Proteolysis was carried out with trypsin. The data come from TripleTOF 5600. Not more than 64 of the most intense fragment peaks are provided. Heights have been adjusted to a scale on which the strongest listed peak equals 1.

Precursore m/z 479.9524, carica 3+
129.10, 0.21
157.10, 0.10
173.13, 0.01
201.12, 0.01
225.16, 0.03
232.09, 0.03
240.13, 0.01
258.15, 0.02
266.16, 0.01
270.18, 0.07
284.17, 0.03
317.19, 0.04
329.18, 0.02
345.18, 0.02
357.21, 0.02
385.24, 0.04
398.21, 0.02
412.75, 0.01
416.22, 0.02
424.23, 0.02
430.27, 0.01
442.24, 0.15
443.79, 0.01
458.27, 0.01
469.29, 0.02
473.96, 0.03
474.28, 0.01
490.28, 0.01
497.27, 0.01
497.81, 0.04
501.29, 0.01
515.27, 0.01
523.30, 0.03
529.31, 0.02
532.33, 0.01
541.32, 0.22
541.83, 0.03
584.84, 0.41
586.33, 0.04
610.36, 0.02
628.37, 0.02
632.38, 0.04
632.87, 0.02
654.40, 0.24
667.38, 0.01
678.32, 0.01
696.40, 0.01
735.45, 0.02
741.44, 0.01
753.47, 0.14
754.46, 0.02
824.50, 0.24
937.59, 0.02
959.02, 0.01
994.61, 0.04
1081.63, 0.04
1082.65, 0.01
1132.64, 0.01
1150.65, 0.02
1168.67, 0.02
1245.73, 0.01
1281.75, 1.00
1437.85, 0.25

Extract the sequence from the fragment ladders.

With a charge of 3+, the precursor at m/z 479.9524 amounts to 1436.835 Da as a neutral molecule.

y series, C-terminal end first, starting from the mass of water plus a proton (19.018):
y2 284.17: +265.15 = a gap (could be H + K, in either order)
y4 442.24: +158.07 = a gap (could be A + S, or G + T, in either order)
y5 541.32: +99.08 = V
y6 654.40: +113.08 = L/I
y7 753.47: +99.07 = V
y8 824.50: +71.03 = A
y9 937.59: +113.09 = L/I
y10 994.61: +57.02 = G
y11 1081.63: +87.02 = S
y12 1168.67: +87.04 = S
y13 1281.75: +113.08 = L/I
Mass difference, last y ion to MH+: 156.09 = a gap (could be R, or G + V, in either order)

b series read N-terminus first; origin at a proton (1.007):
b(n) 157.10: +156.09 = a gap (could be R, or G + V, in either order)
b(n) 270.18: +113.08 = L/I
b(n) 357.21: +87.03 = S

From these steps alone: [gap 156.09]LSSGLAVLV[gap 158.07][gap 265.15]. L stands for leucine or isoleucine, which have the same mass.

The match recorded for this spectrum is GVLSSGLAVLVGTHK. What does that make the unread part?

GV accounts for the 156.09 gap (calc. 156.090).
GT accounts for the 158.07 gap (calc. 158.069).
HK accounts for the 265.15 gap (calc. 265.154).
The peptide's calculated mass is 1436.835 Da.

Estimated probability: 0.99
Annotation: 129.10: a2; 157.10: b2; 173.13: internal LS-CO; 201.12: internal LS; 232.09: internal SSG; 240.13: internal SGL-H2O; 258.15: internal SGL; 266.16: y2-H2O; 270.18: b3; 284.17: y2; 329.18: internal SGLA; 345.18: internal LSSG; 357.21: b4; 412.75: y8++; 424.23: y4-H2O; 442.24: y4; 469.29: y9++; 473.96: precursor-H2O+++; 474.28: precursor-NH3+++; 497.81: y10++; 523.30: y5-H2O; 532.33: y11-H2O++; 541.32: y5; 584.84: y12++; 632.38: y13-H2O++; 632.87: y13-NH3++; 654.40: y6; 667.38: b8-H2O; 735.45: y7-H2O; 753.47: y7; 754.46: y7 M+1; 824.50: y8; 937.59: y9; 994.61: y10; 1081.63: y11; 1150.65: y12-H2O; 1168.67: y12; 1281.75: y13; 1437.85: precursor